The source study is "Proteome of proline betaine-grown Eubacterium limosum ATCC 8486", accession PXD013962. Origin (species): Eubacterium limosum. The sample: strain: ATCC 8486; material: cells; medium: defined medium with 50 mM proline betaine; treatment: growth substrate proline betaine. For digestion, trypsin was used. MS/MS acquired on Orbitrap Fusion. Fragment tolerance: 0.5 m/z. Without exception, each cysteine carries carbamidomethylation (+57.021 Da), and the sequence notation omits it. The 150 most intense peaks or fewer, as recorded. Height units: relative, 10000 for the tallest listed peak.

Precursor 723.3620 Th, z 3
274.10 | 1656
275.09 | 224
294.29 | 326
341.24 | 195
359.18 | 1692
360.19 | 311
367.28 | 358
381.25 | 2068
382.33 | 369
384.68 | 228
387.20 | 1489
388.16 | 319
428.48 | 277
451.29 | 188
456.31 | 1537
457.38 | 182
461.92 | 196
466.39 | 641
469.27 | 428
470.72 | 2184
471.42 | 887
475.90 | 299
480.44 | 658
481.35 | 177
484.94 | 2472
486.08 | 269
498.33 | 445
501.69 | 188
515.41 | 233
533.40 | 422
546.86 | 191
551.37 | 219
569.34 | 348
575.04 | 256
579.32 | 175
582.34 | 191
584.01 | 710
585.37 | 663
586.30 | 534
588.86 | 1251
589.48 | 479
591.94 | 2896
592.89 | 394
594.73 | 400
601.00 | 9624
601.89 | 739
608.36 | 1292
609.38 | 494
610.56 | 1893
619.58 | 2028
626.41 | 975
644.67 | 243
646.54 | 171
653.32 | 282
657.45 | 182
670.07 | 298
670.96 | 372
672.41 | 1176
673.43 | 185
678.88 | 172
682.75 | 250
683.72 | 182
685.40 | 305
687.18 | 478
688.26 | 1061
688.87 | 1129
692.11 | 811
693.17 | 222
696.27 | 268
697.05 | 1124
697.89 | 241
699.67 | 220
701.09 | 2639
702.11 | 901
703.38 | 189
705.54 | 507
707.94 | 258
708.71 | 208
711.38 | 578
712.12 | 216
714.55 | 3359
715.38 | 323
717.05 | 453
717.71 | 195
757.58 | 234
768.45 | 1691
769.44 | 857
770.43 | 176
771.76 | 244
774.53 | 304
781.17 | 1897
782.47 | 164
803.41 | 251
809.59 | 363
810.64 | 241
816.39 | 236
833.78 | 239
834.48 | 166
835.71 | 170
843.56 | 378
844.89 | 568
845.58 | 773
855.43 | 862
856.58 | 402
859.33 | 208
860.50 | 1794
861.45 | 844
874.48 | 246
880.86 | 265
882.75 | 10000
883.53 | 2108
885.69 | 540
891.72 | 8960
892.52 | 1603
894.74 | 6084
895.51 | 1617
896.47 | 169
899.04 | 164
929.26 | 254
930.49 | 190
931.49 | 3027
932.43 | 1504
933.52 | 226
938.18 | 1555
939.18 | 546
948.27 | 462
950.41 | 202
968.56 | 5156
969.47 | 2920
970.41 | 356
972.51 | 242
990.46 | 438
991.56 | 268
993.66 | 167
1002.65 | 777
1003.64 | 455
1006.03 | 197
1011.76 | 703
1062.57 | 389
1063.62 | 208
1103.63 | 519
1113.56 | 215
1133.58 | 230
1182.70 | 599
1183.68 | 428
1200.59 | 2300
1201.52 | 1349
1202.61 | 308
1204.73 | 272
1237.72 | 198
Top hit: TGDIPQDKIPTAYCGAVSFK [secure, 99%]
Chemical formula: C96H150N24O31S
Calculated mass: 2167.0620 Da
Mass error: +1.0 ppm
Bond coverage: 11 of 19
Annotation:
* 601.00 = y(11) 2+
* 891.72 = y(16) 2+
* 894.74 = b(17) 2+
* 968.56 = b(9)
* 931.49 = y(8)
* 969.47 = b(9) isotope
* 591.94 = y(11)-H2O 2+
* 701.09 = b(13) 2+
* 484.94 = b(9) 2+
* 1200.59 = y(11)
* 381.25 = y(3)
* 619.58 = b(12) 2+
* 781.17 = b(14) 2+
* 610.56 = b(12)-H2O 2+
* 359.18 = a(4)
* 768.45 = y(7)
* 274.10 = b(3)
* 938.18 = b(18) 2+
* 456.31 = a(5)
* 932.43 = y(8) isotope
* 387.20 = b(4)
* 1201.52 = y(11) isotope
* 608.36 = y(6)
* 855.43 = b(8)
* 769.44 = y(7) isotope
* 692.11 = b(13)-H2O 2+
* 1103.63 = y(10)
* 609.38 = y(6) isotope
* 856.58 = b(8) isotope
* 382.33 = y(3) isotope
* 294.29 = y(2)
* 388.16 = b(4) isotope
* 551.37 = y(5)
* 1237.72 = b(12)